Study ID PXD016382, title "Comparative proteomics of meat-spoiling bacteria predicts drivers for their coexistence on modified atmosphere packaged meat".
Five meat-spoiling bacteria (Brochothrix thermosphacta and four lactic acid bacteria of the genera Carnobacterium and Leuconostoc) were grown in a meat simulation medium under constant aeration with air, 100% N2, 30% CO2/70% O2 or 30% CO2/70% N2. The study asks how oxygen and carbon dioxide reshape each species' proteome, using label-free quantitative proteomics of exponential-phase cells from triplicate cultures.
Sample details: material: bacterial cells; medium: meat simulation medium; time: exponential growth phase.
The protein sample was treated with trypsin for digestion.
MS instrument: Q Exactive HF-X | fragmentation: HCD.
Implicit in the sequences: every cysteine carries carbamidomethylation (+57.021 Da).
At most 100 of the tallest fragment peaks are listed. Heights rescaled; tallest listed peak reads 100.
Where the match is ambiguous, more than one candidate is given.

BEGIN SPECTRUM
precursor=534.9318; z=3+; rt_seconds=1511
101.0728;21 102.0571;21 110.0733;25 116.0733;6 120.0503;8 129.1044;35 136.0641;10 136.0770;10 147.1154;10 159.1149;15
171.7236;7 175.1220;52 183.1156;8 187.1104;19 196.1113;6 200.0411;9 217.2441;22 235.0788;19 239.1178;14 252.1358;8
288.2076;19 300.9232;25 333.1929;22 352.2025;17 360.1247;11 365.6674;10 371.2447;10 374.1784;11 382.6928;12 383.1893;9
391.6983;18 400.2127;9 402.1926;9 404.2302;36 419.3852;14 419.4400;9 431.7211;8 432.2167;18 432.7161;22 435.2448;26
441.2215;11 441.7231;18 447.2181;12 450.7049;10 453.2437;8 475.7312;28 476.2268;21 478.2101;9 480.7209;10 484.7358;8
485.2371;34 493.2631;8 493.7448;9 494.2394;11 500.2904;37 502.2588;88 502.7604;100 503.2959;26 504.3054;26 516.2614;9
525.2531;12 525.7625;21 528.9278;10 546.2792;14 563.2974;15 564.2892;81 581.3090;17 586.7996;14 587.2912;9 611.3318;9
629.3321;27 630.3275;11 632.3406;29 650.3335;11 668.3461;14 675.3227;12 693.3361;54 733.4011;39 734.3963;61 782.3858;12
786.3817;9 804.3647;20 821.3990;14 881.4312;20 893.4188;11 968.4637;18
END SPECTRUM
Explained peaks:
m/z 101.07: immonium Q
m/z 102.06: immonium E
m/z 110.07: immonium H
m/z 175.12: y1
m/z 288.21: y2
m/z 352.20: b3
m/z 371.24: y3-CH4SO
m/z 382.69: b7-H2O++
m/z 383.19: b7-NH3++
m/z 391.70: b7++
m/z 402.19: y6-H2O++
m/z 435.24: y3
m/z 447.22: b8-NH3++
m/z 500.29: y4-CH4SO
m/z 528.93: parent-H2O+++
m/z 546.28: y4-H2O
m/z 563.30: b5-H2O
m/z 564.29: y4
m/z 581.31: b5
m/z 629.33: y5-CH4SO
m/z 650.33: b6-H2O
m/z 668.35: b6
m/z 675.32: y5-H2O
m/z 693.34: y5
m/z 782.39: b7
m/z 804.36: y6-NH3
m/z 821.40: y6
m/z 893.42: b8-NH3
Peptide candidates:
1. LTHTQSNQEEM(ox)LR - almost certain
Modified residues: oxidation on M11
Theoretical neutral mass: 1601.7468 Da
Bond coverage: 9 of 12
Protein: ATP synthase epsilon chain (atpC, A0A1D2LG01)
Organism: Brochothrix thermosphacta
Precursor neutral mass: 1601.774 Da